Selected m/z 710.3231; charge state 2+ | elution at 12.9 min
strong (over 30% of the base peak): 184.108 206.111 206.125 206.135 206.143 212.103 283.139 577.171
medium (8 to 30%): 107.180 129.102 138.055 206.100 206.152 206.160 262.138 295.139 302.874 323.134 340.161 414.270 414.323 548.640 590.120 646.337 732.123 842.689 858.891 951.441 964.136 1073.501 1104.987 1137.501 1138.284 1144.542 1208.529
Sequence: (+26)-ANAGEESVM(ox)NLDK [outside chance]
Peaks accounted for:
212.103: b2
184.108: a2
283.139: b3
323.134: b4-NH3
1137.501: y10
1208.529: y11
1073.501: y10-CH4SO
262.138: y2
951.441: y8
1144.542: y11-CH4SO
340.161: b4
129.102: y1-H2O

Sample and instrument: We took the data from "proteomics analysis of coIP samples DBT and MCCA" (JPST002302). Species: Mus musculus. Conditions of this sample: genotype: wild type; treatment: IgG control pull-down. Enzymatic digestion was performed using trypsin. Spectra from Q Exactive, fragmentation method HCD.